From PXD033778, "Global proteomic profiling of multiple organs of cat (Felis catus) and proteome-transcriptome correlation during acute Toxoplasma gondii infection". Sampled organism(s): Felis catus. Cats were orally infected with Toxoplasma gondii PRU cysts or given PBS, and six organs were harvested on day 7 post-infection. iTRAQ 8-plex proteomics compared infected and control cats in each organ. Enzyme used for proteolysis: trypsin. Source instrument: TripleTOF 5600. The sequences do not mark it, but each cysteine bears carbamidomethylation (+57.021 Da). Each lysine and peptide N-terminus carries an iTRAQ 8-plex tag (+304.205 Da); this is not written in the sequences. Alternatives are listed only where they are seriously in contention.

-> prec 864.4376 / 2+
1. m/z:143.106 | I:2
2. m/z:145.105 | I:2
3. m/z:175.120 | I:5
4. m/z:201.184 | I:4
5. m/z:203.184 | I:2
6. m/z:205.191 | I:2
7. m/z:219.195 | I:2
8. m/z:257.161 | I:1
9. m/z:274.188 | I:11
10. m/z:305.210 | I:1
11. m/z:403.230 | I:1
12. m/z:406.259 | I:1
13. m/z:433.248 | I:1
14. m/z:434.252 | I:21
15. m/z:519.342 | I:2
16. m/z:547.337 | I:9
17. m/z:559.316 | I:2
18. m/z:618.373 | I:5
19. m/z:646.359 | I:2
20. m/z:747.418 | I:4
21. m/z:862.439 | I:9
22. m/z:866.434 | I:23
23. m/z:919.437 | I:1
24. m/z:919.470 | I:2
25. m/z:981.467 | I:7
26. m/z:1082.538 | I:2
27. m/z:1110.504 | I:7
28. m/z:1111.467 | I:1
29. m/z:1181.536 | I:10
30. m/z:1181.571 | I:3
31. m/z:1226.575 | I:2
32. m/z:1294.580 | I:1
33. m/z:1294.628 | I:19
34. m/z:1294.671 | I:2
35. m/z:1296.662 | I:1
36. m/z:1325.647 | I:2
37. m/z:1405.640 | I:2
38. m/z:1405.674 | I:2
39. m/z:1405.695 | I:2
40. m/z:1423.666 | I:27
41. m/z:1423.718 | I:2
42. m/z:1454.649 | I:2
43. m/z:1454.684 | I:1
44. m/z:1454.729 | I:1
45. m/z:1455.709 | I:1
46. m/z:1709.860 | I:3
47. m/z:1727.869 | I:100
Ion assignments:
1727.869 prec
866.434 y8
434.252 b1
1294.628 y12
274.188 y2
1181.536 y11
547.337 b2
862.439 b5
1110.504 y10
981.467 y9
175.120 y1
618.373 b3
747.418 b4
646.359 y6
1226.575 b9
519.342 a2
559.316 y5
1082.538 b7
919.470 b6
1325.647 b10
406.259 a1
1454.684 b11
305.210 whole tag
257.161 y2-NH3
403.230 y3
Putative peptide: ELAEDGYSGVEVR
Reliability: confident
Alternatives: none
PTMs: only the fixed ones | Elemental formula: C67[13C]7H118N19[15N]O27 | Monoisotopic mass: 1726.8680 Da | Share of listed intensity explained: 79% | Source protein: Small ribosomal subunit protein uS3 (RPS3, A0ABI7ZXA7) | Position in protein: 29-41 | Protein's organism: Felis catus | Order not shown by the fragments: none